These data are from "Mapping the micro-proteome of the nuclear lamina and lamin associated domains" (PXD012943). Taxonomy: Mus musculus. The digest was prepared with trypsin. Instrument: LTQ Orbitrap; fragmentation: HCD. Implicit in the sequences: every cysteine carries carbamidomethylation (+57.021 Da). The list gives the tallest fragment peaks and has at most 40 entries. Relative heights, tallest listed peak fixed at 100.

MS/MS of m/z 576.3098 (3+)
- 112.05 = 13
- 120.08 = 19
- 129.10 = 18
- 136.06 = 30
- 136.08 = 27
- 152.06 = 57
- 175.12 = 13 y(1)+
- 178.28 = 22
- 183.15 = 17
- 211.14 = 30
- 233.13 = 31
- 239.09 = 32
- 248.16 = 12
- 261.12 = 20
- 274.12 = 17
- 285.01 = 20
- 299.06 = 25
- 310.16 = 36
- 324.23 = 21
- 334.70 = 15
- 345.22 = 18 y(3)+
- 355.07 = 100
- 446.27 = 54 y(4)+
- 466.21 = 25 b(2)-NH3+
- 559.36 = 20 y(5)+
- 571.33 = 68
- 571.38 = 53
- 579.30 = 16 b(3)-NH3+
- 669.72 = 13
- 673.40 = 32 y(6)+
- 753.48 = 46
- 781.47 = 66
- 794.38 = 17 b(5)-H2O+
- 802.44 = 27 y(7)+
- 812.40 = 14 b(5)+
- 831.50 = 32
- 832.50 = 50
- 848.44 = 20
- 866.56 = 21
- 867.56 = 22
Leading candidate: QK[+226.0776]LESIENLTGLR
Match confidence: probable
Precursor error: -0.5 ppm
Explained intensity: 20%
Bond coverage: 7 of 12
Source protein: Proliferation marker protein Ki-67 (Mki67, E9PVX6)
Location: 1419-1431